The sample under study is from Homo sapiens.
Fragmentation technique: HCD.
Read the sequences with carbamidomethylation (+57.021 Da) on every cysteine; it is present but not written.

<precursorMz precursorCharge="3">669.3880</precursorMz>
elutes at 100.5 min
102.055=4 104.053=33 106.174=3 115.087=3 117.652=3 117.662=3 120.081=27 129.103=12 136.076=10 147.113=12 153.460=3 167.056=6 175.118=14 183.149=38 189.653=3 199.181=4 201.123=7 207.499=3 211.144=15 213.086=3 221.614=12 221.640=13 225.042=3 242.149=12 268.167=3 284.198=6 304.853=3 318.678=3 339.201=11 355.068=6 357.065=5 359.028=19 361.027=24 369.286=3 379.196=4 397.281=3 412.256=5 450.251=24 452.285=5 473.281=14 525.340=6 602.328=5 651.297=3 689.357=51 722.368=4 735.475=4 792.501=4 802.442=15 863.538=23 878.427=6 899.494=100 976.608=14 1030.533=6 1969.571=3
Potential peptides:
- IGLIQPLGAIMPISELQGR (prob. 99%)
Modifications: none
Elemental formula: C90H156N24O25S
Mass error: +1.4 ppm
Matched intensity: 68%
Bonds covered: 13 of 18
Protein's organism: Homo sapiens
Ion assignments:
  899.494 y8
  689.357 y6
  183.149 int. PL-CO
  104.053 imm(M)
  450.251 y8^2
  863.538 b9
  211.144 int. PL
  802.442 y7
  473.281 y4
  976.608 b10
  175.118 y1
  242.149 int. IQ
  339.201 int. IQP
  201.123 int. IS
  284.198 b3
  525.340 b5
  1030.533 y9
  412.256 int. GLIQ
  602.328 y5
  452.285 int. LIQP
  792.501 b8
  735.475 b7
  102.055 imm(E)
  369.286 a4
  397.281 b4
  268.167 int. PLG